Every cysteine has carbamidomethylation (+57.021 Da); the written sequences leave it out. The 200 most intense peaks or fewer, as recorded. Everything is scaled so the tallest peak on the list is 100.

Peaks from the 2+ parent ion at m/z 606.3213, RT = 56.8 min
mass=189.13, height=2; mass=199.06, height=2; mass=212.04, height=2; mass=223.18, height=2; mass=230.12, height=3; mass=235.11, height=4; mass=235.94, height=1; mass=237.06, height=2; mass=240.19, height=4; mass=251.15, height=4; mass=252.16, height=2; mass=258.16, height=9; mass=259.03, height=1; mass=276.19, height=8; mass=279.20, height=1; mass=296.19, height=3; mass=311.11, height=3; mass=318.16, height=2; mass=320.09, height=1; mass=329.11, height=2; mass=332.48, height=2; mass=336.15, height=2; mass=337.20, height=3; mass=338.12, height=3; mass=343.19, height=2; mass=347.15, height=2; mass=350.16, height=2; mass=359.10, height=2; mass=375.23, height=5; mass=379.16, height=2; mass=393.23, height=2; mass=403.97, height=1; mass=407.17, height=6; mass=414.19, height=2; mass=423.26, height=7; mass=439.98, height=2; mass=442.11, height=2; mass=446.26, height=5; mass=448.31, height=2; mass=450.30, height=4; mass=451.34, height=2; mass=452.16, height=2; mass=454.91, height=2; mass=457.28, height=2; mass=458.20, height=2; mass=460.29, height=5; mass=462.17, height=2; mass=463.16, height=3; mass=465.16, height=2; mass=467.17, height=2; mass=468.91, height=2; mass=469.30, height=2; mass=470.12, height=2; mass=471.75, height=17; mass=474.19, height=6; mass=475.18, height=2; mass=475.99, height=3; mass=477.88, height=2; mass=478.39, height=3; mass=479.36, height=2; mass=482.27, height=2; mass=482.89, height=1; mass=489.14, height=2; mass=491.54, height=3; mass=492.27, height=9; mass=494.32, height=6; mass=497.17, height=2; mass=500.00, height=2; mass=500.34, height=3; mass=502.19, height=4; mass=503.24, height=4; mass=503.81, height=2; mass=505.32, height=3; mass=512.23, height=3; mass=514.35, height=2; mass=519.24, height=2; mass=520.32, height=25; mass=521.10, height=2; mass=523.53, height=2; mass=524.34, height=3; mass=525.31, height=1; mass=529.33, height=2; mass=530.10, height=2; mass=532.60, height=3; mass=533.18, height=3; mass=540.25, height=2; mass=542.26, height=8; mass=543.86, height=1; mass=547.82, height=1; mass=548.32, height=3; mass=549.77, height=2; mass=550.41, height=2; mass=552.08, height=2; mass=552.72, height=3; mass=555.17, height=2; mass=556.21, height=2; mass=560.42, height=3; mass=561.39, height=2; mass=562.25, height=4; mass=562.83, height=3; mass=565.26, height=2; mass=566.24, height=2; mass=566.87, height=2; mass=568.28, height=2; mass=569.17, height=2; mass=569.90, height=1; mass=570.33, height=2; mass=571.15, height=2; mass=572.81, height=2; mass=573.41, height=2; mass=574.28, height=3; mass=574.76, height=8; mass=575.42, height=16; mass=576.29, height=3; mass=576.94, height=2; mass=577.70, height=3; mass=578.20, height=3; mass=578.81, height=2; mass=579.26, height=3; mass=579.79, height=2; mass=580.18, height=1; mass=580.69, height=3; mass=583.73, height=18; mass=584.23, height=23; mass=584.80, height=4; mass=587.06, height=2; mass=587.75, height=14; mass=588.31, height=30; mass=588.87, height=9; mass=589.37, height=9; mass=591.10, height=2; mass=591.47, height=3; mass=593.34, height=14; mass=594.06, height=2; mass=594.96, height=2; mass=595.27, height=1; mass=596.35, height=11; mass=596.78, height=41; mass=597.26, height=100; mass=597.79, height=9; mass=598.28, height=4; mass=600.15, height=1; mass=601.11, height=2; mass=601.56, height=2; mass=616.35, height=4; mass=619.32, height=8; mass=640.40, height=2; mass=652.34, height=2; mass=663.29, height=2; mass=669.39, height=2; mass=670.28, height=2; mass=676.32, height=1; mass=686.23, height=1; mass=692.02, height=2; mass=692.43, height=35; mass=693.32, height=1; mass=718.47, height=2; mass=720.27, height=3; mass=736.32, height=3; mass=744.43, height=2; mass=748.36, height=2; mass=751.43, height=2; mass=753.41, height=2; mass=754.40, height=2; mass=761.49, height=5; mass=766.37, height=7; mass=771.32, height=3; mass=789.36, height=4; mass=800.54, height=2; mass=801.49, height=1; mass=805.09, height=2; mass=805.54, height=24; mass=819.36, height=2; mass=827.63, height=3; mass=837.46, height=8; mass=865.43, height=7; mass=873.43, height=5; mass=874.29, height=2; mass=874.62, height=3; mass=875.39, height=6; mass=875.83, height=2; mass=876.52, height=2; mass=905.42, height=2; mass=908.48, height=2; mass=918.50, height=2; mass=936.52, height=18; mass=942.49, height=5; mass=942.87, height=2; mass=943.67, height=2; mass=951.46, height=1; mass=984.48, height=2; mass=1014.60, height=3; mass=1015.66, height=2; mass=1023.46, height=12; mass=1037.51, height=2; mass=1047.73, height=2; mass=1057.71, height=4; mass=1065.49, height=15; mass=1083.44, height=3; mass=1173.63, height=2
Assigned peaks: y2 at 276.19 | y3 at 375.23 | y4 at 446.26 | y5 at 593.34 | y6 at 692.43 | y7 at 805.54 | y8 at 942.49 | y8^2+ at 471.75 | b4 at 407.17 | b5 at 520.32 | b6 at 619.32 | b7 at 766.37 | b8 at 837.46 | b9 at 936.52 | b10 at 1065.49 | y2-H2O at 258.16 | y5-H2O at 575.42 | a4 at 379.16 | a5 at 492.27 | parent-H2O^2+ at 597.26 | y6 13C at 693.32
Candidates, best first:
* GPDHIVFAVEK: secure, 99%
Modified residues: none; Molecular formula: C56H86N14O16; Mass error: -5.4 ppm; Explained intensity: 37%; Bonds covered: 8 of 10; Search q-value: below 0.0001; From protein: Proteasome subunit alpha type (AB1Y20_001366, A0AB34K9F0); Position in protein: 38-48; Organism: Prymnesium parvum

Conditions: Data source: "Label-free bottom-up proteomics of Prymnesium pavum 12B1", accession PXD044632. Species sampled: Prymnesium parvum. The sample: strain: 12B1; material: lyophilized cell pellet; extract: tryptic peptides (urea/SDS lysate). Digestion was done with trypsin. Fragmentation was carried out by CID, with Orbitrap Fusion as the instrument. Low-resolution MS/MS; allow 0.5 m/z on fragment masses.